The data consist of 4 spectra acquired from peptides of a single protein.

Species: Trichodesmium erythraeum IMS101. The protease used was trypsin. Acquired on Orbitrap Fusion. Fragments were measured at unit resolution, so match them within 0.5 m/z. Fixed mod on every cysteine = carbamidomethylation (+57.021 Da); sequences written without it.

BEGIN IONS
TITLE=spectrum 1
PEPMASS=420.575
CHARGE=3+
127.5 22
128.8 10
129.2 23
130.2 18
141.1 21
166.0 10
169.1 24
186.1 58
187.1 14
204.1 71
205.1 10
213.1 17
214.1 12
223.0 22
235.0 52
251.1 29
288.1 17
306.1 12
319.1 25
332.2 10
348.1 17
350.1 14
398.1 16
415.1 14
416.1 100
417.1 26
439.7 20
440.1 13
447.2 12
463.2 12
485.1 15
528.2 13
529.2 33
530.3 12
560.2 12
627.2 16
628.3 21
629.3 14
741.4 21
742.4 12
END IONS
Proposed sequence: NVAPHLVLPDGK
Confidence: 0.99
Marked peaks: 204.1 -> y2; 319.1 -> y3; 416.1 -> y4; 529.2 -> y5; 628.3 -> y6; 741.4 -> y7; 439.7 -> y8²⁺; 186.1 -> a2 or y2-H2O; 417.1 -> y4 iso1; 530.3 -> y5 iso1; 742.4 -> y7 iso1

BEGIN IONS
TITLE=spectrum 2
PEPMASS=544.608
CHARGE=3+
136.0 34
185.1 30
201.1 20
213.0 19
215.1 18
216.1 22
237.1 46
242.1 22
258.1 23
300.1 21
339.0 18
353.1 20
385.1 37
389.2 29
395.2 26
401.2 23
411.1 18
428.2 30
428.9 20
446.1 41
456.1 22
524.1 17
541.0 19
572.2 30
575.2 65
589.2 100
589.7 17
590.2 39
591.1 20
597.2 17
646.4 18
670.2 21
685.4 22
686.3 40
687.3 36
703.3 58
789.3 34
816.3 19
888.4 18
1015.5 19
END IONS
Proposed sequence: SQTEIQEIQADLEK
Confidence: 0.99
Marked peaks: 389.2 -> y3; 575.2 -> y5; 703.3 -> y6; 216.1 -> b2; 446.1 -> b4; 258.1 -> y2-H2O; 686.3 -> y6-NH3; 300.1 -> b3-NH3; 428.2 -> b4-H2O; 456.1 -> b8-H2O²⁺; 816.3 -> b7 or y7

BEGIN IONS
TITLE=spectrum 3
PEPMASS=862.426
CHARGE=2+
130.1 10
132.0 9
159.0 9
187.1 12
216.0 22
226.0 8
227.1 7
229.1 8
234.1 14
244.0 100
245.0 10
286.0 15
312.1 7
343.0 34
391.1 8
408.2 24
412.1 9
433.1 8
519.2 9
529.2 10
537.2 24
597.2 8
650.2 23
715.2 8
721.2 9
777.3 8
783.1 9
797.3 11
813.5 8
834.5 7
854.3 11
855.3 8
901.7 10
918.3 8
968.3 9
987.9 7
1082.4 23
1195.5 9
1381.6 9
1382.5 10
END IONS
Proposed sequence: GWVADINNGFLENFK
Confidence: 0.99
Marked peaks: 408.2 -> y3; 537.2 -> y4; 650.2 -> y5; 797.3 -> y6; 854.3 -> y7; 968.3 -> y8; 1082.4 -> y9; 1195.5 -> y10; 1381.6 -> y12; 244.0 -> b2; 343.0 -> b3; 529.2 -> b5; 391.1 -> y3-NH3; 519.2 -> y4-H2O; 226.0 -> b2-H2O; 216.0 -> a2; 159.0 -> immonium W; 855.3 -> y7 iso1

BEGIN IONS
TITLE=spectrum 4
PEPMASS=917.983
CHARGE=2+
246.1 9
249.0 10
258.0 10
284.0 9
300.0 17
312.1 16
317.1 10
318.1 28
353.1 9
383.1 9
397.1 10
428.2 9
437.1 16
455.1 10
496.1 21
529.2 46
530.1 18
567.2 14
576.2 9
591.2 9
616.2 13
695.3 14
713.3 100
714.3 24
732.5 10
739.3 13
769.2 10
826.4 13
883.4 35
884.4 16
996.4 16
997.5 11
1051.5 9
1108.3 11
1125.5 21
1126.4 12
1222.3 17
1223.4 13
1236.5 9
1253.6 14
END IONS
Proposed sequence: FTSFVQELGLPSPDVAK
Confidence: 0.99
Marked peaks: 317.1 -> y3; 529.2 -> y5; 616.2 -> y6; 713.3 -> y7; 826.4 -> y8; 883.4 -> y9; 996.4 -> y10; 1125.5 -> y11; 1253.6 -> y12; 249.0 -> b2; 300.0 -> y3-NH3; 695.3 -> y7-H2O; 318.1 -> b3-H2O; 455.1 -> a4; 530.1 -> y5 iso1; 714.3 -> y7 iso1; 884.4 -> y9 iso1; 997.5 -> y10 iso1; 1126.4 -> y11 iso1

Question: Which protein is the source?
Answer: Methyltransferase type 11 (Tery_1479, Q115Q6).